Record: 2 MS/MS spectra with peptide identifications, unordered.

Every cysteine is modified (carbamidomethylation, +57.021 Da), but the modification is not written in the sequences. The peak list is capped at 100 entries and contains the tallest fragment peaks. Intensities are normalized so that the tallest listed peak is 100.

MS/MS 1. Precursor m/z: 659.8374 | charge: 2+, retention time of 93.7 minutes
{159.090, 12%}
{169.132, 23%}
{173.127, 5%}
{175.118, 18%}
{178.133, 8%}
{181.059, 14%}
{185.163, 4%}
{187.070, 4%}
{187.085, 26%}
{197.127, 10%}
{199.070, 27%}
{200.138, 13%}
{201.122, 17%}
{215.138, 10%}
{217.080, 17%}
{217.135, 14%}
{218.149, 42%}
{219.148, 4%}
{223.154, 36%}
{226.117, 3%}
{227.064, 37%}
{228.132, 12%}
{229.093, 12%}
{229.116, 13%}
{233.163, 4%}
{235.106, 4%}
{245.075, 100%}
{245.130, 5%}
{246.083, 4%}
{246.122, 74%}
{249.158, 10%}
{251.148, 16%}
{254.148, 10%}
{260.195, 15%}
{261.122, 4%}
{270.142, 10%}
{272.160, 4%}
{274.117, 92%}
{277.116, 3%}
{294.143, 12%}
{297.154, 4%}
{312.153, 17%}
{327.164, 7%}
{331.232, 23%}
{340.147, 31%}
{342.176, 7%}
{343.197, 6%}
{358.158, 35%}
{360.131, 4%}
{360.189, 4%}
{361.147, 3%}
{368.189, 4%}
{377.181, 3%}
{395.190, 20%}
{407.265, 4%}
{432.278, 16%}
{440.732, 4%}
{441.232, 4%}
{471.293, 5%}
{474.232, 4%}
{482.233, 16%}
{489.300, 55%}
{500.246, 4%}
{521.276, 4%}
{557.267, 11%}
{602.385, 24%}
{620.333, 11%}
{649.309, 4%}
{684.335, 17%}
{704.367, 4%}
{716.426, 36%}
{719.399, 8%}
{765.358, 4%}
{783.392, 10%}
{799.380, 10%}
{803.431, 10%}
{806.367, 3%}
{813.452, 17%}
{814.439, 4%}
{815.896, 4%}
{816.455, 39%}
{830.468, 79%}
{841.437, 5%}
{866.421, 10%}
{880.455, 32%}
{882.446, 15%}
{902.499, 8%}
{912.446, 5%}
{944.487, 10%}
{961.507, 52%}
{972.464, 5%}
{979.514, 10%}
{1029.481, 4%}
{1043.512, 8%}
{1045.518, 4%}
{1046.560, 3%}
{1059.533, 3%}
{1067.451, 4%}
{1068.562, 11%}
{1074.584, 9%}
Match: EDLMNNLGTIAK (99%)
Ion assignments: [(200.138, "y2-H2O"), (201.122, "y2-NH3"), (217.080, "a2"), (218.149, "y2"), (227.064, "b2-H2O"), (245.075, "b2"), (254.148, "int. LGT-H2O"), (272.160, "int. LGT"), (331.232, "y3"), (340.147, "b3-H2O"), (342.176, "int. NNL"), (343.197, "int. GTIA"), (358.158, "b3"), (360.131, "int. MNN"), (432.278, "y4"), (471.293, "y5-H2O"), (489.300, "y5"), (602.385, "y6"), (716.426, "y7"), (830.468, "y8"), (944.487, "y9-NH3"), (961.507, "y9"), (1074.584, "y10")]

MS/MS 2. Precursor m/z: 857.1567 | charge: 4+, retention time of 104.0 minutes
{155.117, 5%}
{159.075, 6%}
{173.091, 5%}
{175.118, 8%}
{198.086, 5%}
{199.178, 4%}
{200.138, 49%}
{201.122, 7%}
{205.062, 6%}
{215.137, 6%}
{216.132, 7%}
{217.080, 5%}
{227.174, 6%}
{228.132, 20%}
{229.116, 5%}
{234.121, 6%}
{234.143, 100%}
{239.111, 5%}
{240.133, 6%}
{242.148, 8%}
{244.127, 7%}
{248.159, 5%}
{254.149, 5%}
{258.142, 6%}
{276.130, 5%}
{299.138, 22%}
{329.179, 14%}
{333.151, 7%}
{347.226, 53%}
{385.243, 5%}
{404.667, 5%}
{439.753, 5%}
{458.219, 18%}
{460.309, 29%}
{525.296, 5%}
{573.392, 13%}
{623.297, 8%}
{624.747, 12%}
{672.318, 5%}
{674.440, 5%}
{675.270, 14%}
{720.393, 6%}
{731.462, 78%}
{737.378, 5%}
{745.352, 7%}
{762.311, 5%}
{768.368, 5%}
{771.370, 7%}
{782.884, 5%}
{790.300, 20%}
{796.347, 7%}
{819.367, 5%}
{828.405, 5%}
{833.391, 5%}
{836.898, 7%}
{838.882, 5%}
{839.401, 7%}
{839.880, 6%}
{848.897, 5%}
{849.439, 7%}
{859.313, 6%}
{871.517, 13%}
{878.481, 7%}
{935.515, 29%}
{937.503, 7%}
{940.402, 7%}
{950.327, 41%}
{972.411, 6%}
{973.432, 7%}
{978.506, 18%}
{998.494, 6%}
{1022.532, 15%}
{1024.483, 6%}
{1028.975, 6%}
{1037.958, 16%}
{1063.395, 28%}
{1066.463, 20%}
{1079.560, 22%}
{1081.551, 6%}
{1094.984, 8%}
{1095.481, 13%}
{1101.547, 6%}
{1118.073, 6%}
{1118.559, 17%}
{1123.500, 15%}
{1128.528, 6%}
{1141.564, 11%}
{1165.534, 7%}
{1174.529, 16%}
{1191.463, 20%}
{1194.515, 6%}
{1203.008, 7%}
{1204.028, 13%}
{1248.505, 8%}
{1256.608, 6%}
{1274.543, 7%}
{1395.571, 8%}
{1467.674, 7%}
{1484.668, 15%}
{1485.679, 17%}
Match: KEAESCDCLQGFQISHSLGGGTGAGM[Oxidation]GTLLISK (90%)
Ion assignments: [(216.132, "y2-H2O"), (228.132, "int. LGG"), (234.143, "y2"), (240.133, "b2-H2O"), (258.142, "b2"), (329.179, "b3"), (333.151, "int. QGF"), (347.226, "y3"), (385.243, "int. GTLL"), (439.753, "y8++"), (458.219, "b4"), (460.309, "y4"), (573.392, "y5"), (674.440, "y6"), (731.462, "y7"), (871.517, "y9-CH4SO"), (935.515, "y9"), (1274.543, "b25++")]

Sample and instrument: Proteins were digested with trypsin. Tandem mass spectra were obtained on Q Exactive.